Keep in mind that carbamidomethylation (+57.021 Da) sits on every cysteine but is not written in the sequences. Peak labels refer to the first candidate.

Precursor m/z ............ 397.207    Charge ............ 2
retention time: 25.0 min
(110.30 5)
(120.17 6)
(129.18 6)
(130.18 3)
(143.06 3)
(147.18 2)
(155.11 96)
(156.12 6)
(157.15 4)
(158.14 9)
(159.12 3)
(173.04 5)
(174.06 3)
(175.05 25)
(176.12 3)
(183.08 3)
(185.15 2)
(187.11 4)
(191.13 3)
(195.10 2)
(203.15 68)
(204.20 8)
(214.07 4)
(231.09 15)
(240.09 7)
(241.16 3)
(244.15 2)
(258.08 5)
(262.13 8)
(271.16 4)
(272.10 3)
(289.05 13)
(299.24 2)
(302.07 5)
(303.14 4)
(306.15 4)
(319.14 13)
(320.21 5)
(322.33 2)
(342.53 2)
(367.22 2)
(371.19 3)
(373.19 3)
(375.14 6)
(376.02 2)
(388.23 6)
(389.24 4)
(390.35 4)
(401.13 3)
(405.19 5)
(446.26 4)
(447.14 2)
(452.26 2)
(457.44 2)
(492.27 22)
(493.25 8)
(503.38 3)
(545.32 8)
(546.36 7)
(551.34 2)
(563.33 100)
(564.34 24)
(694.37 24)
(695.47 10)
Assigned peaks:
| m/z | ion |
|---|---|
| 158.14 | y1-NH3 |
| 175.05 | y1 |
| 203.15 | a2 |
| 231.09 | b2 |
| 289.05 | y2-NH3 |
| 302.07 | b3 |
| 306.15 | y2 |
| 371.19 | b4-H2O |
| 405.19 | y3 |
| 492.27 | y4 |
| 493.25 | y4 M+1 |
| 545.32 | y5-H2O |
| 563.33 | y5 |
| 564.34 | y5 M+1 |
| 694.37 | y6 |
| 695.47 | y6 M+1 |
Best candidate: VMASVMR, 0.99
Modified residues: none; Molecular formula: C32H60N10O9S2; Calculated mass: 792.3986 Da; Backbone bonds with an ion: 6 of 6; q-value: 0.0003; Protein match: Urease accessory protein UreE (ureE, B7KRX9); Protein positions: 136-142; Measured neutral mass: 792.399 Da; Order not fixed by the main ion series: none

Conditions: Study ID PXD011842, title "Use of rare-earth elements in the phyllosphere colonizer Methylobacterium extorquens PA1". Sampled organism(s): Methylorubrum extorquens PA1. Experimental condition: strain: PA1; material: bacterial cells. Proteins were digested with trypsin. Acquisition details: instrument Orbitrap Fusion, fragmentation HCD. Fragment m/z values are accurate only to about 0.5.